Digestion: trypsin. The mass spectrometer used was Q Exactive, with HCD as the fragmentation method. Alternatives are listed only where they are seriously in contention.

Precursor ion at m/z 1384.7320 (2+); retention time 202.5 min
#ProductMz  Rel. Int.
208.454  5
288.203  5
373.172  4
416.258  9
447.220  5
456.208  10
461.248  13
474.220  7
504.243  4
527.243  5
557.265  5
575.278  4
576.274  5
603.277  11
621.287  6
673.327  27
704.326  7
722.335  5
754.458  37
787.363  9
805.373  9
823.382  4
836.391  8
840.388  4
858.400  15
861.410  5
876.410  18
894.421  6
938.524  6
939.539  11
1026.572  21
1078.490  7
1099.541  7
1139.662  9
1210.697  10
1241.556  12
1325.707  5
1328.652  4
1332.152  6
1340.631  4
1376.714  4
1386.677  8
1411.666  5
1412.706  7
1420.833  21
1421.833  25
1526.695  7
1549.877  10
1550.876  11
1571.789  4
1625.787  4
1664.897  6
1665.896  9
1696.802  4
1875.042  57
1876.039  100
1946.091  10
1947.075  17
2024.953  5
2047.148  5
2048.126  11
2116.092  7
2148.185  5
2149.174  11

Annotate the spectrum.
288.20 = y2, 416.26 = y3, 754.46 = y6, 939.54 = y8, 1026.57 = y9, 1139.66 = y10, 1210.70 = y11, 1420.83 = y13, 1549.88 = y14, 1664.90 = y15, 1875.04 = y17, 1946.09 = y18, 2047.15 = y19, 2148.19 = y20, 373.17 = b4, 474.22 = b5, 621.29 = b6, 722.34 = b7, 823.38 = b8, 894.42 = b9, 456.21 = b5-H2O, 603.28 = b6-H2O, 704.33 = b7-H2O, 805.37 = b8-H2O, 876.41 = b9-H2O, 1421.83 = y13 isotope, 1550.88 = y14 isotope, 1665.90 = y15 isotope, 1876.04 = y17 isotope, 2149.17 = y20 isotope

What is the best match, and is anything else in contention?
{"SDVATFTTAPLDEPIALSGQPQLQIR": 0.99}

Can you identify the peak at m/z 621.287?
m/z 621.287 = b6; the first 6 residues (SDVATF), charge 1+.

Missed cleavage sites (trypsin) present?
Missed cleavages: none.

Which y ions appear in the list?
y2, y3, y6, y8, y9, y10, y11, y13, y14, y15, y17, y18, y19 and y20.

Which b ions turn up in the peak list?
b4, b5, b6, b7, b8 and b9.